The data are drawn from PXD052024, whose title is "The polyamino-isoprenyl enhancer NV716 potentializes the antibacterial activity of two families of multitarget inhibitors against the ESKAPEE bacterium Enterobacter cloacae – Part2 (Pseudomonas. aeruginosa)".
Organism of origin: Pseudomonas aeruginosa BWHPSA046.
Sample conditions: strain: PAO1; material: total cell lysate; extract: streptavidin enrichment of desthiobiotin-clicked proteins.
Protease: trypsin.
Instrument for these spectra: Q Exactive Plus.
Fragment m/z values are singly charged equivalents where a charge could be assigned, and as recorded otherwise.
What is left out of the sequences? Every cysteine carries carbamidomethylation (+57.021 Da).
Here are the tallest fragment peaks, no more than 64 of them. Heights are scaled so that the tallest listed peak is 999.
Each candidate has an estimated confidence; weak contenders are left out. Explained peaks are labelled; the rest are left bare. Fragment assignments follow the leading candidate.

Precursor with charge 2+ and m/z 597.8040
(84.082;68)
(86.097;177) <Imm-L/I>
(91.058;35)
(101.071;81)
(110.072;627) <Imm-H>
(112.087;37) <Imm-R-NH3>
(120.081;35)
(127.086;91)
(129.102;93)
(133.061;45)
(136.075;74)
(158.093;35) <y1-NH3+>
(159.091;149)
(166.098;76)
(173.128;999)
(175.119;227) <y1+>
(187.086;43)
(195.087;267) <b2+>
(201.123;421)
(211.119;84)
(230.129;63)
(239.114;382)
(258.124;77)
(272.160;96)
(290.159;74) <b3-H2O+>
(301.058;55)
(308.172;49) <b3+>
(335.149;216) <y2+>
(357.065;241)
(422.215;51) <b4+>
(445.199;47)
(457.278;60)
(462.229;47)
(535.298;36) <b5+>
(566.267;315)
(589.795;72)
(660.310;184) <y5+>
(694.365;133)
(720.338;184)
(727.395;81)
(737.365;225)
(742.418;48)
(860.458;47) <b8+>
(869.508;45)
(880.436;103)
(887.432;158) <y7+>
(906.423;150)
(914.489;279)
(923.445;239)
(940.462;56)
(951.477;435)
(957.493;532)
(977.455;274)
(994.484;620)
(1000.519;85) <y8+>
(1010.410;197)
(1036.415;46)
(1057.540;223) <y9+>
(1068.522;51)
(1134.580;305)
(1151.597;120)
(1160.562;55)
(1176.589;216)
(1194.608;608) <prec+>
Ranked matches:
1. HGINLPLDCR (confidence 0.99)
PTMs: only the fixed ones
Elemental formula: C50H83N17O15S
Calculated mass: 1193.5975 Da
Matched intensity: 28%
Order not shown by the fragments: P6-D8